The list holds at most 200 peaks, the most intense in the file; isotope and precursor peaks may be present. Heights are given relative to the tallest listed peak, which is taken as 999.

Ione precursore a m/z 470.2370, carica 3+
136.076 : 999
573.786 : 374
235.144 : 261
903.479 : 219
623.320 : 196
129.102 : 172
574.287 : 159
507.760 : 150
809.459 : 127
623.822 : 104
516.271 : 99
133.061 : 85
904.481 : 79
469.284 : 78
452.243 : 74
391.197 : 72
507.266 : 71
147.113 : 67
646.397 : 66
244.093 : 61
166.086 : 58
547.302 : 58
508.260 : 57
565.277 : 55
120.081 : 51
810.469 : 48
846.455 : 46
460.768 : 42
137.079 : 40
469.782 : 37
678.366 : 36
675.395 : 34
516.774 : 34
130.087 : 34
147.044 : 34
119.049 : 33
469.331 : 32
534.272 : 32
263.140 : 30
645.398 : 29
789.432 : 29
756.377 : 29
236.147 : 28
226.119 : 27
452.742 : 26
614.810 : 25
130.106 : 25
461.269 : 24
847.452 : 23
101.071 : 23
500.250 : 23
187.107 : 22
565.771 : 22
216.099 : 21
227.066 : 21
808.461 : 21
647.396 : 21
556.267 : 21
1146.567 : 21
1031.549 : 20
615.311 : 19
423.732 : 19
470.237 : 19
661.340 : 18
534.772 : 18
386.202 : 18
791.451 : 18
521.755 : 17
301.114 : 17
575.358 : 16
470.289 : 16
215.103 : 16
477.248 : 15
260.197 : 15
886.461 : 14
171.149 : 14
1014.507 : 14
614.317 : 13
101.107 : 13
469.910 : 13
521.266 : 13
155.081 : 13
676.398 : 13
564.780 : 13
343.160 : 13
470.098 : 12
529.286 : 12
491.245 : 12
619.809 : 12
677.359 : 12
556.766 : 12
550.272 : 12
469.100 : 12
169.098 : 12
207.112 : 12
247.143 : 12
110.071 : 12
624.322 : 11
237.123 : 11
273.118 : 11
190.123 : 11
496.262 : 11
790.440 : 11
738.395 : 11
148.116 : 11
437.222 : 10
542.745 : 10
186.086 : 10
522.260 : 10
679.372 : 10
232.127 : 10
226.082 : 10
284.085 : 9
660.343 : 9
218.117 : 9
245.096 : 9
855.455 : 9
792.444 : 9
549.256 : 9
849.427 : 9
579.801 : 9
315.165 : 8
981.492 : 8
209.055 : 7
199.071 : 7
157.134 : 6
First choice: YVDQGGNKRPGAF, probability 99%
Modifications: none | Elemental formula: C62H93N19O19 | Theoretical neutral mass: 1407.6895 Da | Matched intensity: 68% | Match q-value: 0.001 | Protein match: Ribonucleoside-diphosphate reductase large subunit (RRM1, P23921) | Residues: 285-297 | Taxon: Homo sapiens | Observed mass: 1407.689 Da | Cleavage: one end was not made by the enzyme | Stretches of unproven order: P10-G11
Peaks accounted for:
m/z 166.086: y1
m/z 237.123: y2
m/z 391.197: y4
m/z 547.302: y5
m/z 675.395: y6
m/z 789.432: y7
m/z 846.455: y8
m/z 423.732: y8²⁺
m/z 903.479: y9
m/z 452.243: y9²⁺
m/z 516.271: y10²⁺
m/z 1146.567: y11
m/z 573.786: y11²⁺
m/z 623.320: y12²⁺
m/z 263.140: b2
m/z 886.461: y9-NH3
m/z 1014.507: y10-NH3
m/z 507.760: y10-NH3²⁺
m/z 564.780: y11-H2O²⁺
m/z 565.277: y11-NH3²⁺
m/z 614.317: y12-H2O²⁺
m/z 614.810: y12-NH3²⁺
m/z 235.144: a2
m/z 470.237: prec³⁺
m/z 155.081: int. PG
m/z 186.086: int. QG
m/z 187.107: int. VD-CO
m/z 215.103: int. VD
m/z 216.099: int. DQ-CO
m/z 226.119: int. PGA
m/z 244.093: int. DQ
m/z 301.114: int. DQG
m/z 343.160: int. VDQ
m/z 101.071: immonium Q
m/z 101.107: immonium K
m/z 120.081: immonium F
m/z 136.076: immonium Y
m/z 137.079: immonium Y iso1
m/z 236.147: a2 iso1
m/z 245.096: int. DQ iso1
m/z 452.742: y9²⁺ iso1
m/z 508.260: y10-NH3²⁺ iso1
m/z 516.774: y10²⁺ iso1
m/z 574.287: y11²⁺ iso1
m/z 615.311: y12-NH3²⁺ iso1
m/z 623.822: y12²⁺ iso1
m/z 624.322: y12²⁺ iso2
m/z 676.398: y6 iso1
m/z 790.440: y7 iso1
m/z 847.452: y8 iso1
m/z 904.481: y9 iso1

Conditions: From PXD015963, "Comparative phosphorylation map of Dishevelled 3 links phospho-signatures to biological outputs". Sample from Homo sapiens. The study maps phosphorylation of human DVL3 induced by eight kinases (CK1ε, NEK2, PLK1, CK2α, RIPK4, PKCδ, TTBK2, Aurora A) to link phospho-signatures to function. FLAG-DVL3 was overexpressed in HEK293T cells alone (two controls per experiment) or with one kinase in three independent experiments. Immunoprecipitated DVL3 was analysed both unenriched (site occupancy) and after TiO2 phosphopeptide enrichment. The sample: strain: HEK293T; material: cells, anti-FLAG immunoprecipitate (DVL3 gel band); genotype: FLAG-DVL3 overexpression; treatment: RIPK4 co-expression; extract: unenriched digest. Protease for the digest: trypsin. Precursors were fragmented using HCD; instrument: LTQ Orbitrap Elite.